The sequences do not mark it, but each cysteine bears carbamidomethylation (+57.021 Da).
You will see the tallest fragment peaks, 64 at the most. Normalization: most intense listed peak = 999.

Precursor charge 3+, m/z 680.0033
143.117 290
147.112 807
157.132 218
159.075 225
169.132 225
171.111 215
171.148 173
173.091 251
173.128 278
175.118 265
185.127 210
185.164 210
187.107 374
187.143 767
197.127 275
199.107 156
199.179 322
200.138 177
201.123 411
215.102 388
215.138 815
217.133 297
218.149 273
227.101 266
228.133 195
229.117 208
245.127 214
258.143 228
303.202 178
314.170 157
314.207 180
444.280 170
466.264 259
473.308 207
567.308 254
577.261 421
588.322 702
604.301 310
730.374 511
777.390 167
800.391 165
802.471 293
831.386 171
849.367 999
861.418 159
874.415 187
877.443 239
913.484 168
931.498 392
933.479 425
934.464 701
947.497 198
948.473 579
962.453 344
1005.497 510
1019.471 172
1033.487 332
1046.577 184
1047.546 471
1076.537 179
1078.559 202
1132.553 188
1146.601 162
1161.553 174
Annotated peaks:
147.112	y1+ +K
303.202	y3+ +GV
466.264	y4+ +Y
567.308	y5+ +T
730.374	y6+ +Y
877.443	y7+ +F
934.464	y8+ +G
1005.497	y9+ +A
1076.537	y10+ +A
849.367	b7+
962.453	b8+ +L
1033.487	b9+ +A
1161.553	b11+ +AG
Peptide call: TTYRDPDLAAGFYTYGVK (very high, 99%)
Modifications: none
Calculated mass: 2036.9844 Da
Precursor mass error: +1.8 ppm

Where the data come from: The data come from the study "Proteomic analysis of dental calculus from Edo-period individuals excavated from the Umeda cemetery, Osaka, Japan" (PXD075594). Palaeoproteomic analysis of dental calculus from premodern commoners buried in an urban cemetery, used to identify dietary proteins and assess the accessibility of food items. Calculus from each individual was extracted separately, and EDTA and pellet fractions were analysed by LC-MS/MS alongside bone collagen stable isotope analysis. Calculus (<10 mg) decalcified with EDTA (Tryps-IN protocol); EDTA supernatant and washed pellet fractions digested with trypsin and Lys-C, C18 StageTip cleanup; LC-MS/MS on Orbitrap Q Exactive Plus. The sample was digested using trypsin. Precursors were fragmented using HCD; instrument: Q Exactive Plus.